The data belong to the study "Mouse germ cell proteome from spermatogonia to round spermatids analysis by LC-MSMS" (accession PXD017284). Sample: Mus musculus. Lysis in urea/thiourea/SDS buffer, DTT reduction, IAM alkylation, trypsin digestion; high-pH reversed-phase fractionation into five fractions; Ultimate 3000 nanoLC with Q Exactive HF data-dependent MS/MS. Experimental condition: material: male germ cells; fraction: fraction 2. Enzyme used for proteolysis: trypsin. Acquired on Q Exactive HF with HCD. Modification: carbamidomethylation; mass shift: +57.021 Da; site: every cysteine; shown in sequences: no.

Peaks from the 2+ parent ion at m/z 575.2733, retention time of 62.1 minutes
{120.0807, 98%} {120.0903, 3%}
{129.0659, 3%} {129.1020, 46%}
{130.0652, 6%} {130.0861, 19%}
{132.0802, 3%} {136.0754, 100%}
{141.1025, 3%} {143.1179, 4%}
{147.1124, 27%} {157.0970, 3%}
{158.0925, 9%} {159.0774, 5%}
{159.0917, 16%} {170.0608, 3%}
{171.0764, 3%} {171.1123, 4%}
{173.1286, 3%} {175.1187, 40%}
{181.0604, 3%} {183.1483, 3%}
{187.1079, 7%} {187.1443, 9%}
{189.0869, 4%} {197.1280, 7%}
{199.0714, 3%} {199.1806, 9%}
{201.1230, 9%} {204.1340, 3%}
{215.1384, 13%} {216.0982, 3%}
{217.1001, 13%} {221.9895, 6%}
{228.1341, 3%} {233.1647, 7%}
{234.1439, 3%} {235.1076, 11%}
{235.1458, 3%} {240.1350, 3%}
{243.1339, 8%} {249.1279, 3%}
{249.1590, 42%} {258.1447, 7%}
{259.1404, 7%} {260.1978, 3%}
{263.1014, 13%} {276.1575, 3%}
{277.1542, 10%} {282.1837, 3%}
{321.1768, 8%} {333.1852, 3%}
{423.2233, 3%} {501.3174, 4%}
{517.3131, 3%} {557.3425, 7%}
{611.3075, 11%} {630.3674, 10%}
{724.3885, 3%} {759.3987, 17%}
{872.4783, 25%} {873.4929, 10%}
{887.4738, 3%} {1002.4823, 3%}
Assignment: FDYISTFEK (prob. 99%)
Elemental formula: C55H76N10O17 | Mass error: -6.0 ppm | Backbone bonds with an ion: 7 of 8 | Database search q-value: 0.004 | Source protein: SEC23-interacting protein (Sec23ip, Q6NZC7) | Position in protein: 655-663 | Termini: one end was not made by the enzyme | Stretches of unproven order: S5-T6
Fragment assignments: 120.0807: Imm-F, 129.1020: y1-18, 130.0861: y1-17, 136.0754: Imm-Y, 147.1124: y1, 171.0764: internal ST-18, 173.1286: internal IS-28, 189.0869: internal ST, 201.1230: internal IS, 235.1076: a2, 249.1590: internal YI-28, 258.1447: y2-18, 263.1014: b2, 276.1575: y2, 277.1542: internal YI, 423.2233: y3, 611.3075: y5, 724.3885: y6, 1002.4823: y8